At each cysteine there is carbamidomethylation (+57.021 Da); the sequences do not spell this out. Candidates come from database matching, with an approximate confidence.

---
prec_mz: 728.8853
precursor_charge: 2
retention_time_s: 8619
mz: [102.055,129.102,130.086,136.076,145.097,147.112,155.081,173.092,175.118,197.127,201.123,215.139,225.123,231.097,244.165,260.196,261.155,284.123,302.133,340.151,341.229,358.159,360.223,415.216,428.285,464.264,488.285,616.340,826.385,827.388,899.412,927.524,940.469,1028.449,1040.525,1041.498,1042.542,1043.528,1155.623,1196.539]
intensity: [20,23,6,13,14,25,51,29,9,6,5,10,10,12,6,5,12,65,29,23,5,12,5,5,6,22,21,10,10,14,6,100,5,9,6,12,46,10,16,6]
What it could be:
1. ATELDPTLQGAVNK [99%]
Monoisotopic mass: 1455.7569 Da; Precursor mass error: -0.6 ppm; Explained intensity: 81%; Backbone bonds with an ion: 9 of 13; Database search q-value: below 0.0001; Neutral mass: 1455.756 Da; Order not fixed by the main ion series: A1-T2, P6-L8, G10-A11
Peaks accounted for:
m/z 102.055: E immonium
m/z 129.102: y1-H2O
m/z 130.086: y1-NH3
m/z 145.097: a2
m/z 147.112: y1
m/z 155.081: b2-H2O
m/z 173.092: b2
m/z 197.127: TL-H2O internal
m/z 215.139: TL internal
m/z 231.097: TE internal
m/z 261.155: y2
m/z 284.123: b3-H2O
m/z 302.133: b3
m/z 340.151: ELD-H2O internal
m/z 358.159: ELD internal
m/z 360.223: y3
m/z 415.216: b4
m/z 464.264: y9(2+)
m/z 488.285: y5
m/z 616.340: y6
m/z 927.524: y9
m/z 1042.542: y10
m/z 1155.623: y11

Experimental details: The sample material stems from Trichoplax sp. H2. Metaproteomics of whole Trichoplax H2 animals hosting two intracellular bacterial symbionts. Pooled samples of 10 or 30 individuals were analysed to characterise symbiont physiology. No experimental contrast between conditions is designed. Sample details: material: whole animals. Enzyme: trypsin. Precursors were fragmented using HCD; instrument: Q Exactive.